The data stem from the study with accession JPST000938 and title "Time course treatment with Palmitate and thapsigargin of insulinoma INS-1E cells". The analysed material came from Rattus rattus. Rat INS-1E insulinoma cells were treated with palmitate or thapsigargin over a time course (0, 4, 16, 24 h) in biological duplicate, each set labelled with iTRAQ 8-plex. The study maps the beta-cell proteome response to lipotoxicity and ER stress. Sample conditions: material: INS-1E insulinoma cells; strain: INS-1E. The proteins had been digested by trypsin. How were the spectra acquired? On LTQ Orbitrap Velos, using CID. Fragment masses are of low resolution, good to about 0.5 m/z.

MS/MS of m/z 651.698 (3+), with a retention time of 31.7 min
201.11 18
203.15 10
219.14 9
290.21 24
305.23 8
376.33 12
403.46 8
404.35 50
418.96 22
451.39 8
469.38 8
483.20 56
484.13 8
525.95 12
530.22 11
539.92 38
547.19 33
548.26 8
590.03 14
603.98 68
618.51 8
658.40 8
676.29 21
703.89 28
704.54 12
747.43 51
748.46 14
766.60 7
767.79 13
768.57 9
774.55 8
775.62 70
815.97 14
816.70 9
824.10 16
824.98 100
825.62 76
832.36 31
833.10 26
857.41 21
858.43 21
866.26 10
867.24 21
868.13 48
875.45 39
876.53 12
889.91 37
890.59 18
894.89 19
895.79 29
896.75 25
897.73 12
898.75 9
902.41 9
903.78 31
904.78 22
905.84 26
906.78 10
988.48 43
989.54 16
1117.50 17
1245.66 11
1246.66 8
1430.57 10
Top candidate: (itraq8)-VK(itraq8)ELQAEQEDR 99%
Backbone bonds with an ion: 9 of 10
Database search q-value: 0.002
Protein: Vigilin (Hdlbp, Q9Z1A6)
Residues: 1038-1048
Fragment annotation: 290.21 y2 | 376.33 a1 | 404.35 b1 | 418.96 b2++ | 483.20 b3++ | 539.92 b4++ | 547.19 y4 | 548.26 y4 13C | 603.98 b5++ | 658.40 y5-H2O | 676.29 y5 | 703.89 b7++ | 747.43 y6 | 748.46 y6 13C | 766.60 y10-H2O++ | 775.62 y10++ | 832.36 b9++ | 857.41 y7-H2O | 875.45 y7 | 876.53 y7 13C | 889.91 b10++ | 988.48 y8 | 989.54 y8 13C | 1117.50 y9